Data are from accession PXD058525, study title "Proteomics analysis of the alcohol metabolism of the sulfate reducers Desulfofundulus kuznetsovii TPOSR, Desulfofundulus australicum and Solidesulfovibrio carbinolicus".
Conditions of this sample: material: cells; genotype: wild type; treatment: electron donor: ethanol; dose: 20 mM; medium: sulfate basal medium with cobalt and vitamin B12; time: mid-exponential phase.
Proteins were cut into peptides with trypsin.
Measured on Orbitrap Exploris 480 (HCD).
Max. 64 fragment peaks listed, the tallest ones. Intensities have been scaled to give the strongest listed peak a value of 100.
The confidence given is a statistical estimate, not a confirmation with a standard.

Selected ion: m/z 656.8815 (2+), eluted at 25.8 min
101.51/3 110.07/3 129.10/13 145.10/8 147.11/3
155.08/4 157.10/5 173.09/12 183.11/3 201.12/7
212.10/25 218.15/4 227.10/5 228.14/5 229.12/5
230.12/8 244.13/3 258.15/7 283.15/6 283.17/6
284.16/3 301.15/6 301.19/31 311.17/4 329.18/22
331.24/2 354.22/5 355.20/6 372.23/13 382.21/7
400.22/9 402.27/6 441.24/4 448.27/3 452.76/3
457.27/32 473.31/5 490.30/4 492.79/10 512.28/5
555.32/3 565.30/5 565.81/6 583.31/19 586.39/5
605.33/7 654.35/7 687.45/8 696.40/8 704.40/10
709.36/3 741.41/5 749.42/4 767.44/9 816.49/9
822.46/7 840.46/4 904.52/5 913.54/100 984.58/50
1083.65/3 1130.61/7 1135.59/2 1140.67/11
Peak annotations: y1 +K at 147.11, y2 +A at 218.15, y3 +I at 331.24, y4 +A at 402.27, y5 +A at 473.31, y6 +L at 586.39, y7 +T at 687.45, y8 +E at 816.49, y9 +P at 913.54, y9++ at 457.27, y10 +A at 984.58, y10++ at 492.79, y11 +V at 1083.65, y12 +G at 1140.67, b2 +AT at 173.09, b3 +G at 230.12, b4 +V at 329.18, b5 +A at 400.22, y1-H2O at 129.10, y2-NH3 at 201.12, y9-H2O++ at 448.27, b2-H2O at 155.08, b3-H2O at 212.10, b4-H2O at 311.17, b5-H2O at 382.21, b8-H2O at 709.36, a2 at 145.10, a4 at 301.19, a5 at 372.23, internal GV at 157.10, internal PE at 227.10, internal GVA at 228.14, internal TGV at 258.15, internal PETL at 441.24, internal PETLA at 512.28, internal PETLAA at 583.31
Best match: ATGVAPETLAAIAK
Assignment confidence: 99%
Mods: none; Theoretical neutral mass: 1311.7398 Da; Matched intensity: 76%; Protein match: Molybdopterin oxidoreductase (C3Y92_08225, A0A4P6HJE4); Residues: 304-317
Probable second peptide in the scan: EVIFHTLPESLVDKNTK (3+, m/z 657.36): b2 at 229.12, y4 at 490.30, y5 at 605.33, y6 at 704.40, b7 at 840.46, y8 at 904.52, y10 at 1130.61